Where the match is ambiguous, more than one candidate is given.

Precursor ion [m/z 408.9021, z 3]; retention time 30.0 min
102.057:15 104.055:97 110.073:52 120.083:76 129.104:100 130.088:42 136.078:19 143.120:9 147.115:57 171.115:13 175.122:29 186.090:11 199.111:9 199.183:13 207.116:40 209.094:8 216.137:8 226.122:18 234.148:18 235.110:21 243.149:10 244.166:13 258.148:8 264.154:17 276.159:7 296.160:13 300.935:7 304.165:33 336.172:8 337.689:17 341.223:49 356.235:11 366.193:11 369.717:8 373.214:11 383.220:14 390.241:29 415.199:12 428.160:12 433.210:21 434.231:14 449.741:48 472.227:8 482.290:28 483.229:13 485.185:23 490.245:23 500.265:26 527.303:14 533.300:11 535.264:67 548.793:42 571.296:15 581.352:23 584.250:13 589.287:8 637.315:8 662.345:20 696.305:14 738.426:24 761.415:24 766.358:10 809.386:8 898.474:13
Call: MNKLPQATPPK (strong, 90%)
PTMs: none | Elemental formula: C54H93N15O15S | Explained intensity: 29% | Backbone bonds with an ion: 4 of 10 | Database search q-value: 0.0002 | Taxon: Carnobacterium maltaromaticum | Neutral mass: 1223.684 Da
Identified fragments: imm M 104.055, y1-H2O 129.104, y1-NH3 130.088, y1 147.115, y3²⁺ 171.115, y2 244.166, y3 341.223, NKL internal 356.235, y7²⁺ 369.717, b8-NH3²⁺ 434.231, y7 738.426
Probable co-eluting peptide: MPTHVEVSAEK, 3+, precursor 409.88. Ions: y2 276.159, y5 533.300, y6 662.345, y7 761.415, y8 898.474

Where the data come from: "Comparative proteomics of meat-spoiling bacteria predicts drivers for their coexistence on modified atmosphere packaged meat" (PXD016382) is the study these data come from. Conditions of this sample: material: bacterial cells; medium: meat simulation medium; time: exponential growth phase. The digestion used trypsin. The instrument in this experiment was Q Exactive HF-X; ions were fragmented by HCD.